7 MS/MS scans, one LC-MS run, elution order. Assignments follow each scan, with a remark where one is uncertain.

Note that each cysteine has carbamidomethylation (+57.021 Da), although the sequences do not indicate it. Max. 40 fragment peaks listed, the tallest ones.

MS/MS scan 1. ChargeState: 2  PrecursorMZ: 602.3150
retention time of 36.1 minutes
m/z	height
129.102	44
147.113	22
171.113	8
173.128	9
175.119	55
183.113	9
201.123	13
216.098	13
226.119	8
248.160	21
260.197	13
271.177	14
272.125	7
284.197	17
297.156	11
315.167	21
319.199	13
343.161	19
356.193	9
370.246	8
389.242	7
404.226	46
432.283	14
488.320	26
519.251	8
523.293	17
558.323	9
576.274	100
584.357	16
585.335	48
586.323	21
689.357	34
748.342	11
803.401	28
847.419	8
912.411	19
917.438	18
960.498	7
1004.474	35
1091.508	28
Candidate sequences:
* DKLVSVEDGNK | probable, 90%
Modified residues: none; Elemental formula: C50H86N14O20; Intensity explained: 12%; Order not fixed by the main ion series: D1-K2, S5-N10
Labelled peaks:
- y1 +K, 147.11
- y7, 748.34
- y8 +V, 847.42
- y9 +L, 960.50
- y1-18, 129.10
- b2-18, 226.12
Probable co-eluting peptide: LSSNNIGDTGAR, charge 2, m/z 602.80; its peaks: y1 175.12, b2 201.12, y4 404.23, y5 519.25, y6 576.27, y7 689.36, y8 803.40, y9 917.44, y10 1004.47, y11 1091.51

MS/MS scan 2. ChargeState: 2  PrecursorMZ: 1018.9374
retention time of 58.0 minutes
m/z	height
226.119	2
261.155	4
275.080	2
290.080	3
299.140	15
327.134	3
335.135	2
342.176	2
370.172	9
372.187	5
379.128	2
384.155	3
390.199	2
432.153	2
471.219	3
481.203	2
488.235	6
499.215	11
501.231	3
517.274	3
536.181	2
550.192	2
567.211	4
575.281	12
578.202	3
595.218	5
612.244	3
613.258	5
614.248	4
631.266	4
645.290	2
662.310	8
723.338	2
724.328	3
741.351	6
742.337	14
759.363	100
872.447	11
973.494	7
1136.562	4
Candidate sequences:
* YYGNNCEYTIPSGQENK | secure, 99%
Modified residues: only the fixed ones; Elemental formula: C87H125N23O32S; Intensity explained: 84%; Order not fixed by the main ion series: C6-E7, G13-Q14, N16-K17
Labelled peaks:
- y2 +NK, 261.16
- y3 +E, 390.20
- y5 +GQ, 575.28
- y6 +S, 662.31
- y7 +P, 759.36
- y8 +I, 872.45
- y9 +T, 973.49
- y10 +Y, 1136.56
- b2 +YY, 327.13
- b3 +G, 384.16
- b5 +NN, 612.24
- y3-18, 372.19
- y4-17, 501.23
- y6-17, 645.29
- y7-18, 741.35
- y7-17, 742.34
- b5-17, 595.22
- a2, 299.14
- internal NC, 275.08
- internal CE, 290.08
- internal YGN, 335.14
- internal PSGQ, 370.17
- internal PSGQE, 499.22
- internal PSGQEN, 613.26

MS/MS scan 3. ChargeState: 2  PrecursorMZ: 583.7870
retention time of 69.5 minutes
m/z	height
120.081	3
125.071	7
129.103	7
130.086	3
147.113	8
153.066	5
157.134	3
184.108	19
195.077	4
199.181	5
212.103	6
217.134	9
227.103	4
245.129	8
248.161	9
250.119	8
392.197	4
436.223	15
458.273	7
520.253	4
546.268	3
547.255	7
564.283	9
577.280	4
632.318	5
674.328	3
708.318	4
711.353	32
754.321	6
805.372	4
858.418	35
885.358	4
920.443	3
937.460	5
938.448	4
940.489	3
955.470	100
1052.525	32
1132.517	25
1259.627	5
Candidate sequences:
* NPPFFQGMTK | secure, 99%
Modified residues: none; Elemental formula: C54H79N13O14S; Intensity explained: 78%; Order not fixed by the main ion series: G7-M8
Labelled peaks:
- y1 +K, 147.11
- y2 +T, 248.16
- y4 +GM, 436.22
- y5 +Q, 564.28
- y6 +F, 711.35
- y7 +F, 858.42
- y8 +P, 955.47
- y9 +P, 1052.53
- b2 +NP, 212.10
- y1-18, 129.10
- y1-17, 130.09
- y5-18, 546.27
- y5-17, 547.26
- y8-18, 937.46
- y8-17, 938.45
- b2-17, 195.08
- a2, 184.11
- internal PF-28, 217.13
- internal PF, 245.13
- internal PFF, 392.20
- internal PFFQ, 520.25
- internal PFFQG, 577.28
- internal PPFFQG, 674.33
- internal PFFQGM, 708.32
- immonium F, 120.08

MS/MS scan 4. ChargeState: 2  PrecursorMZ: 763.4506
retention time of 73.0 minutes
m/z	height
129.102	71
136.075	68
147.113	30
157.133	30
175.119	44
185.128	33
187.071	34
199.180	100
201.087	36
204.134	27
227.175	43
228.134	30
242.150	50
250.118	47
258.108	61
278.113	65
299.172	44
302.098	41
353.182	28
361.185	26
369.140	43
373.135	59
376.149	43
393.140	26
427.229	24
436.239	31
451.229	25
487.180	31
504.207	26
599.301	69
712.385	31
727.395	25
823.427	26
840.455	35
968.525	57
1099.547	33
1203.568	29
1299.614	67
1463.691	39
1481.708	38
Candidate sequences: no confident match

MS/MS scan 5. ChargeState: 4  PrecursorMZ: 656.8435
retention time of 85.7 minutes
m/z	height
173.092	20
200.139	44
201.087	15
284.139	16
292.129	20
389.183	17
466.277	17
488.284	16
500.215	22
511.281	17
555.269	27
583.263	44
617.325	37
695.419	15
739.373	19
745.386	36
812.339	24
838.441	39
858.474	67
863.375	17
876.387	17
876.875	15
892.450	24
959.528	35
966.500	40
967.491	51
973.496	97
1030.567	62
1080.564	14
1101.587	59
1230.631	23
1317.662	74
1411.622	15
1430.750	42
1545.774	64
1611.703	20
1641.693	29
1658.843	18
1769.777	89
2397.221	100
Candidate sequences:
* NLLRPEDQLDLSEKDLQEEIAR | secure, 99%
Modified residues: none; Elemental formula: C111H186N32O41; Intensity explained: 52%; Order not fixed by the main ion series: N1-L2, L3-D7, E19-R22
Labelled peaks:
- y4, 488.28
- y5 +E, 617.33
- y6 +Q, 745.39
- y7 +L, 858.47
- y8 +D, 973.50
- y9 +K, 1101.59
- y10 +E, 1230.63
- y11 +S, 1317.66
- y12 +L, 1430.75
- y13 +D, 1545.77
- y20, 2397.22
- b7, 838.44
- b8 +Q, 966.50
- a2, 200.14

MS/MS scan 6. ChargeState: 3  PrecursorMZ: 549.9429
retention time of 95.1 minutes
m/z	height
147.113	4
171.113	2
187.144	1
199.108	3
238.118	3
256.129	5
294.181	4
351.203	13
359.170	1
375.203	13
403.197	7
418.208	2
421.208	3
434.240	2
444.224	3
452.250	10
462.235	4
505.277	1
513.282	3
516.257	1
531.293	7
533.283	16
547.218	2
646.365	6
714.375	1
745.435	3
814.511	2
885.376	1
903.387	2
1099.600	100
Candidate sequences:
* CGITDLGGEVLPNFR | probable, 90%
Modified residues: only the fixed ones; Elemental formula: C71H114N20O23S; Intensity explained: 14%; Order not fixed by the main ion series: C1-D5, L6-E9, P12-R15
Labelled peaks:
- y4, 533.28
- y5 +L, 646.37
- y6 +V, 745.44
- b5, 547.22
- b9, 903.39
- y4-17, 516.26
- b9-18, 885.38

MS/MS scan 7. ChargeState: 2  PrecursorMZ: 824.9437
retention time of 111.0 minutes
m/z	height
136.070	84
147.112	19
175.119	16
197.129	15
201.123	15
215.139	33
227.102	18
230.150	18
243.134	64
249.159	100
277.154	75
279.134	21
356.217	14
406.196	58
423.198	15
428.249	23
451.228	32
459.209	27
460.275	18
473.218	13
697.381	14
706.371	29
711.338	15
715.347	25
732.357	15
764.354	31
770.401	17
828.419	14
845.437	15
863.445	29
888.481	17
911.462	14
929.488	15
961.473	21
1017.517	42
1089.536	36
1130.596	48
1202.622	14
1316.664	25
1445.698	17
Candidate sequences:
* YLEILENNSLEIAK | secure, 99%
Modified residues: none; Elemental formula: C74H121N17O25; Intensity explained: 36%; Order not fixed by the main ion series: Y1-L2, N7-L10, E11-A13
Labelled peaks:
- y1 +K, 147.11
- y4 +EIA, 460.28
- y8, 888.48
- y9 +E, 1017.52
- y10 +L, 1130.60
- b2 +YL, 277.15
- b3 +E, 406.20
- y2-17, 201.12
- a2, 249.16
- internal LEI, 356.22

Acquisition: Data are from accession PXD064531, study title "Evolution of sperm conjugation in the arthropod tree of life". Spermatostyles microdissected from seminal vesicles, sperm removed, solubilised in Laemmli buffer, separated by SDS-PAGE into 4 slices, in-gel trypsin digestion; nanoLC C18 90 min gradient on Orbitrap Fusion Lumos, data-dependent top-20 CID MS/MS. Sample details: organism: Cuerna striata; material: spermatostyles (pooled from several males); extract: SDS-PAGE gel slice, in-gel tryptic digest; fraction: gel slice 2. The peptides result from digestion with trypsin. Recorded on Orbitrap Fusion Lumos.